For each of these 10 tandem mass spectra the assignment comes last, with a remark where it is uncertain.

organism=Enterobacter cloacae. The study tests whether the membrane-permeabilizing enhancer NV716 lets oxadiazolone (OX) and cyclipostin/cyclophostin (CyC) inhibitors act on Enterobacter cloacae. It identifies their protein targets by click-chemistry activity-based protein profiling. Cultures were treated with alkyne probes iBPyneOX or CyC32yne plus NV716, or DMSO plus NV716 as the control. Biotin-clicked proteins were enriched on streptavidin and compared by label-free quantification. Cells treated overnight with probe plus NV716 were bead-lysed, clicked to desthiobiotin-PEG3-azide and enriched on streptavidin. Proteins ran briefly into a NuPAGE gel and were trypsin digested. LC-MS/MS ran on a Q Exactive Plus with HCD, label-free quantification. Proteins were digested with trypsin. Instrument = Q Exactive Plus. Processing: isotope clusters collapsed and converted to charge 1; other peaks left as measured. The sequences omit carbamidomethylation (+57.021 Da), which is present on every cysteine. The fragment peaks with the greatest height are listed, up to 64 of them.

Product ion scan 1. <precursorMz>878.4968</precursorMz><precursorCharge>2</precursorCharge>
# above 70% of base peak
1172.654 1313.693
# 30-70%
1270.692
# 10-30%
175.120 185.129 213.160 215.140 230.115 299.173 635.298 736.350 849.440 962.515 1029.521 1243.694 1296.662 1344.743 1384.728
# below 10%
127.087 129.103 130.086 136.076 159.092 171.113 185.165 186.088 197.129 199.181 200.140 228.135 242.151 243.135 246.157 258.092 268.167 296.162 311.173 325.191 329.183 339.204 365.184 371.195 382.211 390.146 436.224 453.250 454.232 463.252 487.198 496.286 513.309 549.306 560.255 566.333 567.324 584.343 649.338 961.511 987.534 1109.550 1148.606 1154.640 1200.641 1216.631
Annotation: y5 463.252 | y7 +GD 635.298 | y8 +T 736.350 | y9 +I 849.440 | y10 +L 962.515 | y12 +PL 1172.654 | y13 +A 1243.694 | y14 +T 1344.743 | b2 +LA 185.129 | b3 +N 299.173 | b5 +LT 513.309 | b6 +A 584.343 | y1-H2O 129.103 | y1-NH3 130.086 | y12-H2O 1154.640 | b6-H2O 566.333 | AN internal 186.088 | LT-H2O internal 197.129 | NL-CO internal 200.140 | LT internal 215.140 | NL internal 228.135 | NLT-H2O internal 311.173 | NLT internal 329.183
Ranking:
  LANLTAPLLITGDTGTGK [0.99]
Precursor mass error: +0.7 ppm

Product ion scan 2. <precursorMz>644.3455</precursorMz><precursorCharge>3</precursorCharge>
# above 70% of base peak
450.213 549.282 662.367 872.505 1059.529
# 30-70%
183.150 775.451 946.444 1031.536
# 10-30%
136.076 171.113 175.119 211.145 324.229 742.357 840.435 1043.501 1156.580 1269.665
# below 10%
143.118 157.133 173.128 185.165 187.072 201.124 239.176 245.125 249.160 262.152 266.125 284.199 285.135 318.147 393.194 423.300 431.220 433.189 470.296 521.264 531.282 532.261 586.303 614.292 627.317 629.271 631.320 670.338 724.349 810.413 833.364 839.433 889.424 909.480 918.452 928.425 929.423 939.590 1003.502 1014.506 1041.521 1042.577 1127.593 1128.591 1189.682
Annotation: y1 +R 175.119 | y2 +S 262.152 | y3 +M 393.194 | y4 +G 450.213 | y5 +V 549.282 | y6 +L 662.367 | y7 +L 775.451 | y8 +P 872.505 | y11 +FGL 1189.682 | y16^2 909.480 | b2 +LS 201.124 | b5 +EFH 614.292 | b6 +Q 742.357 | b7 +F 889.424 | b8 +G 946.444 | b9 +L 1059.529 | b10 +P 1156.580 | b11 +L 1269.665 | y2-NH3 245.125 | y4-NH3 433.189 | y5-NH3 532.261 | b6-H2O 724.349 | b8-H2O 928.425 | b8-NH3 929.423 | b9-H2O 1041.521 | b9-H2O^2 521.264 | a2 173.128 | a5 586.303 | a8 918.452 | a9 1031.536 | a10 1128.591 | GL-CO internal 143.118 | GL internal 171.113 | LP-CO internal 183.150 | LP internal 211.145 | HQ internal 266.125 | FH internal 285.135 | LPL internal 324.229 | PLLV internal 423.300
Ranking:
  LSEFHQFGLPLLVGMSR [0.99]
Precursor mass error: +0.6 ppm

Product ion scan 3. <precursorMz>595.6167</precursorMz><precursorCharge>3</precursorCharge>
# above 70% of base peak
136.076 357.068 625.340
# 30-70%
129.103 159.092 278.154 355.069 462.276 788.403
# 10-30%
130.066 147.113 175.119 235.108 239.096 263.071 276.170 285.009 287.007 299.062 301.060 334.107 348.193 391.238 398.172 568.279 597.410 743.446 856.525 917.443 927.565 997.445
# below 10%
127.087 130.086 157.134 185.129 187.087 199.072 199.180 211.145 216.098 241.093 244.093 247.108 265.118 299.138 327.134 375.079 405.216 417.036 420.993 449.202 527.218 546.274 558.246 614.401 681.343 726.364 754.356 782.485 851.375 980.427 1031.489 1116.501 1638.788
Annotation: y1 +K 147.113 | y2 +M 278.154 | y3 +I 391.238 | y4 +A 462.276 | y5 +Y 625.340 | y6 +Y 788.403 | y7 +E 917.443 | y8 +N 1031.489 | b2 +FK 276.170 | b3 +E 405.216 | b4 +Y 568.279 | b5 +W 754.356 | b7 +NE 997.445 | y1-H2O 129.103 | y1-NH3 130.086 | b6-NH3 851.375 | b7-NH3 980.427 | a5 726.364 | AI-CO internal 157.134 | AI internal 185.129 | NE-CO internal 216.098 | YA internal 235.108 | NE internal 244.093 | YY-CO internal 299.138 | YY internal 327.134 | YAI internal 348.193 | YYA internal 398.172 | EYYA internal 527.218 | imm Y 136.076 | imm W 159.092
Ranking:
  FKEYWNEYYAIMK [0.99]
Precursor mass error: +0.2 ppm

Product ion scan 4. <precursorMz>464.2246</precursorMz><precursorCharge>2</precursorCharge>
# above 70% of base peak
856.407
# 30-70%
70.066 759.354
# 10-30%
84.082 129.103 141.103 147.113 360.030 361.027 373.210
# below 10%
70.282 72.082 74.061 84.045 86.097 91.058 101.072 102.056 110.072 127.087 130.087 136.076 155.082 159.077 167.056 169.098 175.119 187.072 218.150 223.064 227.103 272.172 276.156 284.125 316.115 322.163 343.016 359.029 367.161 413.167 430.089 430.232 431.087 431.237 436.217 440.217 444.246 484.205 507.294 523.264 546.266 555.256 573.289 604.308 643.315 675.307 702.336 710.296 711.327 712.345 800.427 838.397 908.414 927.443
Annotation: y1 +K 147.113 | y2 +E 276.156 | y3 +P 373.210 | y4 +A 444.246 | y5 +E 573.289 | y6 +E 702.336 | y7 +G 759.354 | y8 +P 856.407 | b2 +AP 169.098 | b5 +GEE 484.205 | y1-H2O 129.103 | y1-NH3 130.087 | y8-H2O 838.397 | a2 141.103 | precursor 927.443 | PG-CO internal 127.087 | PG internal 155.082 | GE-CO internal 159.077 | GE internal 187.072 | PE internal 227.103 | PGE internal 284.125 | GEE internal 316.115 | PGEE internal 413.167 | imm P 70.066 | imm E-H2O 84.045 | imm K-NH3 84.082 | imm E 102.056
Ranking:
  APGEEAPEK [0.99]
Precursor mass error: +0.1 ppm

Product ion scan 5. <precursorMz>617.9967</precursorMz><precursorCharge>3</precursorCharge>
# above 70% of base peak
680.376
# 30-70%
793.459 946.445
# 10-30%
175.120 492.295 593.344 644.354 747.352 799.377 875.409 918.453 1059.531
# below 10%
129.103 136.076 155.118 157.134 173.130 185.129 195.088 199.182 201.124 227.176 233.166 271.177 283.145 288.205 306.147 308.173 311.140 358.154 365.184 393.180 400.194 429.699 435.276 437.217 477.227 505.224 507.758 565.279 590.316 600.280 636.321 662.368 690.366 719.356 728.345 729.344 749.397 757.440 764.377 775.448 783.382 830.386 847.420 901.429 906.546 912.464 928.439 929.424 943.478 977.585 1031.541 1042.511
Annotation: y1 +R 175.120 | y2 +I 288.205 | y3 +F 435.276 | y4 +G 492.295 | y5 +T 593.344 | y6 +S 680.376 | y7 +L 793.459 | y8 +L 906.546 | y9 +A 977.585 | b2 +FY 311.140 | b4 +GH 505.224 | b6 +LE 747.352 | b7 +Q 875.409 | b8 +A 946.445 | b9 +L 1059.531 | y2-NH3 271.177 | y6-H2O 662.368 | y7-H2O 775.448 | b6-H2O 729.344 | b7-NH3^2 429.699 | b8-H2O 928.439 | b8-NH3 929.424 | b9-NH3 1042.511 | a2 283.145 | a4 477.227 | a6 719.356 | a7 847.420 | a8 918.453 | a9 1031.541 | AL-CO internal 157.134 | LS-CO internal 173.130 | AL internal 185.129 | GH internal 195.088 | LL-CO internal 199.182 | LS internal 201.124 | LL internal 227.176 | TGF internal 306.147 | GHL internal 308.173 | YGH internal 358.154 | STGF internal 393.180 | GHLE internal 437.217 | imm Y 136.076
Ranking:
  FYGHLEQALLSTGFIR [0.99]
Precursor mass error: +0.2 ppm

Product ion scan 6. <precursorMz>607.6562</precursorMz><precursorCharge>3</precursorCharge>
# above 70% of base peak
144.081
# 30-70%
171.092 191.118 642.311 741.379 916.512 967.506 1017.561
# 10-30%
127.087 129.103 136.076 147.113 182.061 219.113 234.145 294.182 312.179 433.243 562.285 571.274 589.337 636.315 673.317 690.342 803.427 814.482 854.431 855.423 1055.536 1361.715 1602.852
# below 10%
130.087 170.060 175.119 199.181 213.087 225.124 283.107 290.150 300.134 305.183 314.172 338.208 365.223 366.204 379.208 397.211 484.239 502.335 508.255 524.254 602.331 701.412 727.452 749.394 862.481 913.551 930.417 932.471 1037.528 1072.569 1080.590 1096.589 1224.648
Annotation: y1 +K 147.113 | y2 +S 234.145 | y3 +Y 397.211 | y4 +S 484.239 | y5 +S 571.274 | y6 +A 642.311 | y7 +V 741.379 | y10 +ELI 1096.589 | y11 +Q 1224.648 | y12 +H 1361.715 | y15 +AAV 1602.852 | b2 +AF 219.113 | b3 +A 290.150 | b9 967.506 | b10 +I 1080.590 | y1-H2O 129.103 | y1-NH3 130.087 | a2 191.118 | AAVH internal 379.208 | HQEL internal 508.255 | imm Y 136.076
Ranking:
  AFAAVHQELIVASSYSK [0.99]
Precursor mass error: -0.0 ppm

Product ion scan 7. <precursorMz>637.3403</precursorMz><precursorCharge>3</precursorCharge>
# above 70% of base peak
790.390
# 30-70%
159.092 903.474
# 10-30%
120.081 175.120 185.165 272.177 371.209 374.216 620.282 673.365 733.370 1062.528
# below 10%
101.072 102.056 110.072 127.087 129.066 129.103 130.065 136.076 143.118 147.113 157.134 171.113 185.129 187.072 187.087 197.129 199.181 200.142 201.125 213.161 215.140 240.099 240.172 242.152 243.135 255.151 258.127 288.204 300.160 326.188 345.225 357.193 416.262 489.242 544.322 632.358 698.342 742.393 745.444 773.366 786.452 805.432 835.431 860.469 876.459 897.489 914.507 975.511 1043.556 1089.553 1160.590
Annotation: y1 +R 175.120 | y2 +I 288.204 | y3 +G 345.225 | y4 +A 416.262 | y5 +Q 544.322 | y6 +E 673.365 | y7 +L 786.452 | y8 +Q 914.507 | y9 +E 1043.556 | y8-NH3 897.489 | imm Q 101.072 | imm E 102.056
Ranking:
  GNNQQVLLEQLEQAGIR [0.80]
  GNNQQVILEQLEQAGIR [0.10]

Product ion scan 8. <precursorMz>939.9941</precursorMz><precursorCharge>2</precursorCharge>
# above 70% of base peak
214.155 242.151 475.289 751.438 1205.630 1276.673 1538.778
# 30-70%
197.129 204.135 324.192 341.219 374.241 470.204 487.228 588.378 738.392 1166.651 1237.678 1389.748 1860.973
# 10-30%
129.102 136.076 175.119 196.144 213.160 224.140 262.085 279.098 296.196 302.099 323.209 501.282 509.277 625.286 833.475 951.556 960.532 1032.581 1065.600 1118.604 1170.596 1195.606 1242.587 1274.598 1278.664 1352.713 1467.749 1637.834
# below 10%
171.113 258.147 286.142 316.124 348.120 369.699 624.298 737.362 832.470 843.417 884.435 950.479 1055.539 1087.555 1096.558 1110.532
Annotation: y2 +GK 204.135 | y4 +GI 374.241 | y5 +T 475.289 | y6 +I 588.378 | y7 +Y 751.438 | y9 +TV 951.556 | y10 +N 1065.600 | y11 +T 1166.651 | y12 +A 1237.678 | y13 +D 1352.713 | y14 +D 1467.749 | y15 +A 1538.778 | y16 +V 1637.834 | b2 +QL 242.151 | b3 +V 341.219 | y1-H2O 129.102 | y8-NH3 833.475 | b2-H2O 224.140 | b3-H2O 323.209 | b3-NH3 324.192 | b5-H2O 509.277 | b6-H2O 624.298 | b6-NH3 625.286 | b12-NH3 1274.598 | a2 214.155 | VA internal 171.113 | LV internal 213.160 | VAD internal 286.142 | ADD internal 302.099 | imm Y 136.076
Ranking:
  QLVADDATNTVYITGIGK [0.99]
Precursor mass error: +0.1 ppm

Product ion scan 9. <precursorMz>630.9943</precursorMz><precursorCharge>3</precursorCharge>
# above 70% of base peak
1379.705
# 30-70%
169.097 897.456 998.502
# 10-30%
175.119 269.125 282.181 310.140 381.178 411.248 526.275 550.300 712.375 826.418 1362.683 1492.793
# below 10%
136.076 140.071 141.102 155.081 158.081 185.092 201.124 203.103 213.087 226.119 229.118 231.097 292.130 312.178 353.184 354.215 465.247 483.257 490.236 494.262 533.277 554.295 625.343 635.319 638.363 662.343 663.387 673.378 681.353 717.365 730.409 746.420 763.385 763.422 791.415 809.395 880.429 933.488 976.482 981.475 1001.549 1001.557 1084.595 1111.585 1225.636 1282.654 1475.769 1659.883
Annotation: y1 +R 175.119 | y2 +H 312.178 | y3 +V 411.248 | y4 +D 526.275 | y5 +V 625.343 | y6 +S 712.375 | y7 +N 826.418 | y8 +A 897.456 | y9 +T 998.502 | y10 +L 1111.585 | y11 +N 1225.636 | y12 +G 1282.654 | y13 +P 1379.705 | y14 +L 1492.793 | y16^3 +PA 554.295 | b2 +ET 231.097 | y7-NH3 809.395 | y8-NH3 880.429 | y9-NH3 981.475 | y13-NH3 1362.683 | y13-H2O^2 681.353 | y14-NH3 1475.769 | b2-H2O 213.087 | b3-H2O 310.140 | b4-H2O 381.178 | b5-H2O 494.262 | a2 203.103 | PA-CO internal 141.102 | PG internal 155.081 | PA internal 169.097 | PGN internal 269.125 | PAL internal 282.181 | PGNLT internal 483.257 | PALPGN internal 550.300
Ranking:
  ETPALPGNLTANSVDVHR [0.99]
Precursor mass error: +0.8 ppm

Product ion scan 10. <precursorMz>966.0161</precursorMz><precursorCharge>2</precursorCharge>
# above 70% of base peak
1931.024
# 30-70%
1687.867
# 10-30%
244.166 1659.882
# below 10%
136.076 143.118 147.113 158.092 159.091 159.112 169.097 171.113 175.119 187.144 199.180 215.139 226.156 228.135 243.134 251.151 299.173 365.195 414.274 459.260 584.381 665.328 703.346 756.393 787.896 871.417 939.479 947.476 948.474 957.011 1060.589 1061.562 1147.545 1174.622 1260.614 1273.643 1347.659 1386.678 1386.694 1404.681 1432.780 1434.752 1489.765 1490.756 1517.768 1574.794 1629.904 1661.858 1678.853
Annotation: y1 +K 147.113 | y2 +P 244.166 | y4 +GL 414.274 | y6 +GI 584.381 | y15 1629.904 | b7 756.393 | b8 +D 871.417 | b10 +FE 1147.545 | b11 +L 1260.614 | b12 +S 1347.659 | b13 +G 1404.681 | b14 +I 1517.768 | b15 +G 1574.794 | b15^2 787.896 | b16 +L 1687.867 | y2-H2O 226.156 | b2-H2O 169.097 | b12-H2O^2 665.328 | b13-H2O 1386.678 | a2 159.112 | a14 1489.765 | a16 1659.882 | precursor-H2O^2 957.011 | precursor 1931.024 | GI-CO internal 143.118 | GI internal 171.113 | EL-CO internal 215.139 | GIG internal 228.135 | EL internal 243.134 | NAL internal 299.173 | a14 13C 1490.756
Ranking:
  SVDNALRDFELSGIGLPK [0.99]
Precursor mass error: +0.9 ppm